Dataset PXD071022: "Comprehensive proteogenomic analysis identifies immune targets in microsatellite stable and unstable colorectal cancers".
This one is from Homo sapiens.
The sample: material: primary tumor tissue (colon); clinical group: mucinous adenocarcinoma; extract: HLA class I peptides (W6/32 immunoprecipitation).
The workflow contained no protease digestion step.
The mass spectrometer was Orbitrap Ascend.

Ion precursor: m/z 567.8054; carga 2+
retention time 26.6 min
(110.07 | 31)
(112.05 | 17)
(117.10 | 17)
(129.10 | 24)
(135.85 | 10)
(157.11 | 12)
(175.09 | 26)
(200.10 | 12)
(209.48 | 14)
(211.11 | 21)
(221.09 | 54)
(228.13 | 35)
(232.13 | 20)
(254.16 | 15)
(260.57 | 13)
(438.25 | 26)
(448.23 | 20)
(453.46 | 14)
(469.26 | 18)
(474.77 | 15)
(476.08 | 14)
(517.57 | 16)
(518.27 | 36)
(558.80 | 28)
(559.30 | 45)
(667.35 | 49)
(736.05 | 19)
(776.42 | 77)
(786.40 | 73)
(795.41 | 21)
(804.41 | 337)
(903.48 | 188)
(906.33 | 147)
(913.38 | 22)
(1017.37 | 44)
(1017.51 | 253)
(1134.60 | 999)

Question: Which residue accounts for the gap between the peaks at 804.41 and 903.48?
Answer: Gap: 99.07 | Match: valine (V) | Residue mass: 99.07

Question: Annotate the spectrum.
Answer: 232.13 [y2 +NV], 254.16 [b2 +RP], 469.26 [b4 +SQ], 667.35 [b6 +PT], 804.41 [b7 +H], 903.48 [b8 +V], 786.40 [b7-H2O], 776.42 [a7], 558.80 [precursor-H2O^2], 559.30 [precursor-NH3^2], 1134.60 [precursor], 110.07 [imm(H)]

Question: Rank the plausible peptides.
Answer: RPSQPTHVNV (0.99)

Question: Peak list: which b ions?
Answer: b2, b4, b6, b7 and b8.

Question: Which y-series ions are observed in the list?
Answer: y2.

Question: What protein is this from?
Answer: Transmembrane protein 176B (TMEM176B, Q3YBM2), residues 16 to 25.

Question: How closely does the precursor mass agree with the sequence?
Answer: The m/z should be 567.8044 in theory, so the error is +1.8 ppm.